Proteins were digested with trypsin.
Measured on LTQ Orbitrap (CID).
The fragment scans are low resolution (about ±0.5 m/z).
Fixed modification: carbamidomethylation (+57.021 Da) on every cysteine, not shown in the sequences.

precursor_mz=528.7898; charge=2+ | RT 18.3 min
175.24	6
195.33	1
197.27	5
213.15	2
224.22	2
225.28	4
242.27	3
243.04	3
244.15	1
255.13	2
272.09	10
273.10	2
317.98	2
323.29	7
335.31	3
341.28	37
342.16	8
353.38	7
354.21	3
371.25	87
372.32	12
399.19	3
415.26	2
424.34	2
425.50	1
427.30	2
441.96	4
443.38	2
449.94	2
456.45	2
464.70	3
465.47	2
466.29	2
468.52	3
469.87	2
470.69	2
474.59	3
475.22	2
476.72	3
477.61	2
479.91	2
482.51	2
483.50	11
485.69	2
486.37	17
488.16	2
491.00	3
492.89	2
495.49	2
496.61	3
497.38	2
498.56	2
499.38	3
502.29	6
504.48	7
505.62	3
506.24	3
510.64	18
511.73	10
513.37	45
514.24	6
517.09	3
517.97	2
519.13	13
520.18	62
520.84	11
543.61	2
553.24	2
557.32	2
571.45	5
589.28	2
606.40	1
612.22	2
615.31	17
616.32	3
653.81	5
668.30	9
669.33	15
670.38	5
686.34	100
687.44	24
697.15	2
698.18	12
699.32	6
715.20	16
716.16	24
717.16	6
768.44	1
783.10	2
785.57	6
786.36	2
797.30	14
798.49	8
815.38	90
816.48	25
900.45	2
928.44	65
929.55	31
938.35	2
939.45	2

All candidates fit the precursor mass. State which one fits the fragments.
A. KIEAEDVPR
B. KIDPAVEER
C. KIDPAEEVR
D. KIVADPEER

The answer is A. b and y ions matched to peaks: 13 for A, 6 for B, 7 for C and 9 for D.

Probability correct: 0.99
Annotated peaks: 175.24: y(1); 272.09: y(2); 486.37: y(4); 615.31: y(5); 686.34: y(6); 815.38: y(7); 928.44: y(8); 464.70: y(8)²⁺; 242.27: b(2); 571.45: b(5); 255.13: y(2)-NH3; 797.30: y(7)-H2O; 224.22: b(2)-H2O; 225.28: b(2)-NH3; 553.24: b(5)-H2O; 371.25: y(3) or b(3); 668.30: b(6)-H2O or y(6)-H2O; 669.33: b(6)-NH3 or y(6)-NH3; 520.18: precursor-H2O²⁺; 616.32: y(5) M+1; 687.44: y(6) M+1; 798.49: y(7)-H2O M+1; 816.48: y(7) M+1; 929.55: y(8) M+1